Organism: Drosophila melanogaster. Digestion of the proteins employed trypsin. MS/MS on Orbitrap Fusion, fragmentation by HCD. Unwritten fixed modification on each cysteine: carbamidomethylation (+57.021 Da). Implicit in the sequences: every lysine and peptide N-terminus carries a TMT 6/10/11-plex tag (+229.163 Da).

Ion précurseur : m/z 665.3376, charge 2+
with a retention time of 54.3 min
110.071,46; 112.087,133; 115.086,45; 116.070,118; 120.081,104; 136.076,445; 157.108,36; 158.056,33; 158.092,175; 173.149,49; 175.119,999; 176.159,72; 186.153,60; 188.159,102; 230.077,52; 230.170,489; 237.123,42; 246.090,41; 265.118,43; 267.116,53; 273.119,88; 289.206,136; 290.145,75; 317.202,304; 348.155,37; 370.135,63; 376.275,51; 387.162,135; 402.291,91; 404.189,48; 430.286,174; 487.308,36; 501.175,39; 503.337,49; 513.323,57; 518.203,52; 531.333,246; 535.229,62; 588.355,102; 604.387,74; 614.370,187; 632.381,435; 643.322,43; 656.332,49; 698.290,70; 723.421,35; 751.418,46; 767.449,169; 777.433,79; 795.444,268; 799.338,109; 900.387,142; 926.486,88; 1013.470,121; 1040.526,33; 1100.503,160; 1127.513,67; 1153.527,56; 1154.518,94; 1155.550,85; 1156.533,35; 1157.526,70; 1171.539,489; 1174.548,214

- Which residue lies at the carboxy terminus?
  Arginine (R)

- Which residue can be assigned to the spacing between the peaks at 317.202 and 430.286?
  The gap comes to 113.084. The residue that fits is leucine or isoleucine (L/I), residue mass 113.084.

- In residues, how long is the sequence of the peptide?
  The peptide has 9 residues.

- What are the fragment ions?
  - 175.119: y1
- 290.145: y2
- 404.189: y3
- 535.229: y4
- 698.290: y5
- 799.338: y6
- 900.387: y7
- 1013.470: y8
- 317.202: b1
- 430.286: b2
- 531.333: b3
- 632.381: b4
- 795.444: b5
- 926.486: b6
- 1040.526: b7
- 1155.550: b8
- 157.108: y1-H2O
- 158.092: y1-NH3
- 273.119: y2-NH3
- 387.162: y3-NH3
- 518.203: y4-NH3
- 513.323: b3-H2O
- 614.370: b4-H2O
- 777.433: b5-H2O
- 289.206: a1
- 402.291: a2
- 503.337: a3
- 604.387: a4
- 767.449: a5
- 656.332: p-H2O^2
- 230.077: ND internal
- 237.123: TY-CO internal
- 246.090: MN internal
- 265.118: TY internal
- 112.087: R-NH3 immonium
- 136.076: Y immonium
- 230.170: intact tag

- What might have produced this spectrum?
  1. SLTTYMNDR [99%]

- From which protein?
  Protein argonaute-2 (AGO2, Q9VUQ5), residues 516 to 524 (not unique: other genes encoding it, 1).

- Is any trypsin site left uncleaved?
  Zero missed sites.

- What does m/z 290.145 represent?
  m/z 290.145: y2, the last 2 residues (DR), charge 1+.

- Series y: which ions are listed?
  y1, y2, y3, y4, y5, y6, y7 and y8.